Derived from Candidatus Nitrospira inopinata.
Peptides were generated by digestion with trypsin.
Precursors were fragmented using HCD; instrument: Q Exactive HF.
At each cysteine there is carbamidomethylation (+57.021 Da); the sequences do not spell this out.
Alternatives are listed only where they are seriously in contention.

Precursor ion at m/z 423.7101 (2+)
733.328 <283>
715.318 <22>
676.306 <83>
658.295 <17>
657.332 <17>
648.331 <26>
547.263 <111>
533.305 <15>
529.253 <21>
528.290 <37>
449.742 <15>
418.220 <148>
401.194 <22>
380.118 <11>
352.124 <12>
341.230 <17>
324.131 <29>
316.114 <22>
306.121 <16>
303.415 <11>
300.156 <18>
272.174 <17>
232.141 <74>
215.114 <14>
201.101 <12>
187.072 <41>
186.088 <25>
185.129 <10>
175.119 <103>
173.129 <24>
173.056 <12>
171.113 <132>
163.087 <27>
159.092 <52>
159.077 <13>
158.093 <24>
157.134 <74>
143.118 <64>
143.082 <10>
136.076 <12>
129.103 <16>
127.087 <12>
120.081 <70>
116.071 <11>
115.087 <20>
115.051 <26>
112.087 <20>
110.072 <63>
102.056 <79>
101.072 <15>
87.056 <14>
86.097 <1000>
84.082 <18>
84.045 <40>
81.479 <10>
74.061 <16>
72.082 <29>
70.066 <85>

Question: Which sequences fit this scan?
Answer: LGEEWGR
Probability: 99%

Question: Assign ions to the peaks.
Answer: 84.045 immonium E-H2O, 86.097 immonium L/I, 102.056 immonium E, 112.087 immonium R-NH3, 143.118 a2, 158.093 y1-NH3, 159.077 int GE-CO, 159.092 immonium W, 171.113 b2, 175.119 y1, 187.072 int GE, 215.114 y2-NH3, 232.141 y2, 300.156 b3, 316.114 int GEE, 401.194 y3-NH3, 418.220 y3, 529.253 y4-H2O, 547.263 y4, 658.295 y5-H2O, 676.306 y5, 715.318 y6-H2O, 733.328 y6

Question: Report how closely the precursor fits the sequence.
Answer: The theoretical value, m/z 423.7089, yields a relative error of +2.9 ppm.

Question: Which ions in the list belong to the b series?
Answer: b2 and b3.

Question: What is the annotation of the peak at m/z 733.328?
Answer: At m/z 733.328 the ion is y6, which denotes the last 6 residues (GEEWGR), charge 1+.